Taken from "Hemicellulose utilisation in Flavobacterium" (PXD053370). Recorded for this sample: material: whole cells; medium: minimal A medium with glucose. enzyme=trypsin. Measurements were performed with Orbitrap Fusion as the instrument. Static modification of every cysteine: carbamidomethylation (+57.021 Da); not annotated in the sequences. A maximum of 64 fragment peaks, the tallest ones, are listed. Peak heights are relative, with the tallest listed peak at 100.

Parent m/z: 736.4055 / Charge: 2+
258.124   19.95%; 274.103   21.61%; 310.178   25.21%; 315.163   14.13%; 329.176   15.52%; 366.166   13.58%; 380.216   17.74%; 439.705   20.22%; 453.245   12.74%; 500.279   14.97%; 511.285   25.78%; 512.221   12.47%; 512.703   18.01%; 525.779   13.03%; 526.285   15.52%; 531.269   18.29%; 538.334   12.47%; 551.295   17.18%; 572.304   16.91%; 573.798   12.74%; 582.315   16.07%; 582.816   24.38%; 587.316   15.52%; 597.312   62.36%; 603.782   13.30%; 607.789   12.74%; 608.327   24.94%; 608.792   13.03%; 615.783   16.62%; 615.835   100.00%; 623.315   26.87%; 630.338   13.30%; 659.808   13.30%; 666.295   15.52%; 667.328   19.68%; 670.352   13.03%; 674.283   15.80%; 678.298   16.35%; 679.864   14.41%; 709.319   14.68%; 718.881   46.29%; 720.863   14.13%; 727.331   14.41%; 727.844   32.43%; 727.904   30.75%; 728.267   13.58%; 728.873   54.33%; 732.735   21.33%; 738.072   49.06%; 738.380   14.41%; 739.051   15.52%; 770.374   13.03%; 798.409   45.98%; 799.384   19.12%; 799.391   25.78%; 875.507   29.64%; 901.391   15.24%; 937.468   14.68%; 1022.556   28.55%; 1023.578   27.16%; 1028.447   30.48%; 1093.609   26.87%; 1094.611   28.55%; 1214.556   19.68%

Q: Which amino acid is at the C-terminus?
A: K (lysine).

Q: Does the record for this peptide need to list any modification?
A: The answer is no.

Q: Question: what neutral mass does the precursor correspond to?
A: That works out to 1470.796 Da: (m/z − 1.00728) × 2.

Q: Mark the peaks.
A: y2 at 310.178; y7 at 875.507; y8 at 1022.556; y9 at 1093.609; y10++ at 615.835; y11++ at 679.864; b5 at 597.312; precursor-NH3++ at 727.904; int PNQL at 453.245; y9 iso1 at 1094.611

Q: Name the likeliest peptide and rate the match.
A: LQHAFPNQLLYK [99%]